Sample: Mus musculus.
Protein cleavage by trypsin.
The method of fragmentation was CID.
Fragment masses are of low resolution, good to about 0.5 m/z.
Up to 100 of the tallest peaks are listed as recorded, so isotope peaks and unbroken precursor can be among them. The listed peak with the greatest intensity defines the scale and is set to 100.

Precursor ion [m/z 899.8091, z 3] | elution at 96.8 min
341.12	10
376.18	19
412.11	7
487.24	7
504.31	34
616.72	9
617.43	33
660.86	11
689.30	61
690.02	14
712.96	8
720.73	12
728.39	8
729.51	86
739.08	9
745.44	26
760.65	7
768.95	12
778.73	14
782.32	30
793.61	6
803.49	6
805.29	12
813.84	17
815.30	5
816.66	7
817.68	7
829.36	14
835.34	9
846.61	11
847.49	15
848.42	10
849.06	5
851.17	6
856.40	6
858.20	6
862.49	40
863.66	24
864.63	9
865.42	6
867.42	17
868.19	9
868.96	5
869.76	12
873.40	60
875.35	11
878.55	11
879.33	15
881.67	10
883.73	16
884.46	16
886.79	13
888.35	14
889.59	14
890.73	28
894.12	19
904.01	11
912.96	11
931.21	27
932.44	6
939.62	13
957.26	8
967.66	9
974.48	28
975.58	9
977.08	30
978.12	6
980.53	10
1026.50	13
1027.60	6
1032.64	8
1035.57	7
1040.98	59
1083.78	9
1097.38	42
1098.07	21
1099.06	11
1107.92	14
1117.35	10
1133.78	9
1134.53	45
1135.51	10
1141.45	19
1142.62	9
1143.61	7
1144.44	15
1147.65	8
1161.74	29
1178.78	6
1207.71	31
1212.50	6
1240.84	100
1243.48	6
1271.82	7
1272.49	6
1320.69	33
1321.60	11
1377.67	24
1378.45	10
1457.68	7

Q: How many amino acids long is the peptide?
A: Length: 21 residues.

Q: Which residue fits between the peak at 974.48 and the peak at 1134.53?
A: Gap of 160.05 observed, consistent with residue mass 160.03 for cysteine (C) with carbamidomethylation.

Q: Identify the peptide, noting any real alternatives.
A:
  [Acetyl]-AVAGAAYREPLVHWC[Carbamidomethyl]TQQLQK[TMT6plex], confident

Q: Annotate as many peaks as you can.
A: 376.18 y1 | 504.31 y2 | 617.43 y3 | 745.44 y4 | 873.40 y5 | 974.48 y6 | 1134.53 y7 | 1320.69 y8 | 660.86 y8^2 | 1457.68 y9 | 729.51 y9^2 | 778.73 y10^2 | 835.34 y11^2 | 884.46 y12^2 | 1026.50 y14^2 | 1107.92 y15^2 | 1207.71 y18^2 | 1243.48 y19^2 | 829.36 y19^3 | 341.12 b4 | 412.11 b5 | 931.21 b9 | 1141.45 b11 | 1240.84 b12 | 1377.67 b13 | 689.30 b13^2 | 782.32 b14^2 | 862.49 b15^2 | 912.96 b16^2 | 977.08 b17^2 | 1040.98 b18^2 | 1097.38 b19^2 | 1161.74 b20^2 | 487.24 y2-NH3 | 728.39 y4-NH3 | 904.01 b16-H2O^2 | 894.12 precursor-H2O^3 | 975.58 y6 13C | 1135.51 y7 13C | 1142.62 b11 13C | 1321.60 y8 13C

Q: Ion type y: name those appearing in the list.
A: y1, y2, y3, y4, y5, y6, y7, y8, y9, y10, y11, y12, y14, y15, y18 and y19.